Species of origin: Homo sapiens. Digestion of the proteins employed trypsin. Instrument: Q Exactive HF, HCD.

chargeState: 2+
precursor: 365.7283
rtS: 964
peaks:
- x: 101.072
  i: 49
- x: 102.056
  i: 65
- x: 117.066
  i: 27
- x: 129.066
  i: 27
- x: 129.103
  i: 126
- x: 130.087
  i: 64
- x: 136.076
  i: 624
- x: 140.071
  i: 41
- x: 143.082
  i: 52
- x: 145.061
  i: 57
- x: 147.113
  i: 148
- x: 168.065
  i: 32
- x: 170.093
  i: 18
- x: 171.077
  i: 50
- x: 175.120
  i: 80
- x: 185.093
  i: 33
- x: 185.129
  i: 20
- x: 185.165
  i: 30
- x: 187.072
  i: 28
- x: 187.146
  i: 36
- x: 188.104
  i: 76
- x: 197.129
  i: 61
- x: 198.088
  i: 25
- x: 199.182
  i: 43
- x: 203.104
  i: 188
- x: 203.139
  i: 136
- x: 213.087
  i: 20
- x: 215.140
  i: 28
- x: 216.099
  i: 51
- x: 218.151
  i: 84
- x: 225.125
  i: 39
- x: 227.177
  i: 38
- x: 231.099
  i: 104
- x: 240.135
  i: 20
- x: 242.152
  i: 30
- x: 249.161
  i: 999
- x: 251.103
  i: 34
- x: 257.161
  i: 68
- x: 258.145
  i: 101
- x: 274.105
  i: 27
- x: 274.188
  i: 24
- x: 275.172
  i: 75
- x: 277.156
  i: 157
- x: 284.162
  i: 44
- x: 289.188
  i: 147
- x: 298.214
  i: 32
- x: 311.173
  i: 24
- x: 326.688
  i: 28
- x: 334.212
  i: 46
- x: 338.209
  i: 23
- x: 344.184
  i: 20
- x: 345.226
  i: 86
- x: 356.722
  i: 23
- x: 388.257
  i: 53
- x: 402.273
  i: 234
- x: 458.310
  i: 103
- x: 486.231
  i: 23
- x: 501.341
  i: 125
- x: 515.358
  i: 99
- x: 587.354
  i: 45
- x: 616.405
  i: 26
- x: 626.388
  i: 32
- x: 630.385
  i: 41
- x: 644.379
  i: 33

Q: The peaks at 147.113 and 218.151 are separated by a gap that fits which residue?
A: The step is 71.038; alanine (A) has residue mass 71.037 and matches it.

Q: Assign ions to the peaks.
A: 147.113 -> y1 +K, 218.151 -> y2 +A, 289.188 -> y3 +A, 402.273 -> y4 +I, 515.358 -> y5 +I, 616.405 -> y6 +T, 216.099 -> b2 +NT, 129.103 -> y1-18, 130.087 -> y1-17, 198.088 -> b2-18, 311.173 -> b3-18, 188.104 -> a2, 356.722 -> parent-18(2+)

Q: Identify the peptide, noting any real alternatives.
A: NTIIAAK - high
Probably co-isolated: SGELAVR/2 at m/z 366.21, with 145.061 -> b2, 175.120 -> y1, 274.105 -> b3, 274.188 -> y2, 345.226 -> y3, 458.310 -> y4, 587.354 -> y5, 644.379 -> y6